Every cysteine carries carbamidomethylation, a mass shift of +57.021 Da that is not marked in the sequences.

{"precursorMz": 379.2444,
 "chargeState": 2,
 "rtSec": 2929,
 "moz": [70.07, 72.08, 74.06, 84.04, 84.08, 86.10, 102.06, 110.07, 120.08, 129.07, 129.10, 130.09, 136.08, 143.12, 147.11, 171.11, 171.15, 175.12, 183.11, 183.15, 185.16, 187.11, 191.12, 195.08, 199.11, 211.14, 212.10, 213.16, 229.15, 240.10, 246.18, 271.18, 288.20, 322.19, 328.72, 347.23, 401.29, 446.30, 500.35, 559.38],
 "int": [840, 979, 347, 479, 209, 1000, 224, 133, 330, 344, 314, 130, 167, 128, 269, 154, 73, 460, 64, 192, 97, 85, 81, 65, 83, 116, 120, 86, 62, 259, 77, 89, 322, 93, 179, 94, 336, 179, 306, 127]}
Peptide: TPIVTVK [90%]; TPITVVK [5%]
The fragments do not clearly separate these candidates.
Mods: none | Molecular formula: C35H64N8O10 | Theoretical neutral mass: 756.4745 Da | Share of listed intensity explained: 57% | Taxon: Danio rerio
Ion assignments, taking the likeliest candidate: immonium L/I 86.10 | immonium V 72.08 | immonium P 70.07 | a1 74.06 | y1-H2O 129.10 | y1 147.11 | immonium K-NH3 84.08 | int(PI-CO) 183.15 | y6++ 328.72 | y4 446.30 | a2 171.11 | y1-NH3 130.09 | y5 559.38 | int(PI) 211.14 | int(IV-CO) 185.16 | y3 347.23 | int(IV) 213.16 | b2 199.11 | y2 246.18 | y2-NH3 229.15

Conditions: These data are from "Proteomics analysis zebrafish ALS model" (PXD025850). The biological material was derived from Danio rerio. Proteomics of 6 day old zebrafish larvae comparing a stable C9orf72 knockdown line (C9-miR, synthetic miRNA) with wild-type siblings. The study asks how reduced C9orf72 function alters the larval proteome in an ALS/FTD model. Conditions of this sample: material: whole larvae; time: 6 days post fertilization. Proteolysis: trypsin. Mass spectrometer used: Q Exactive.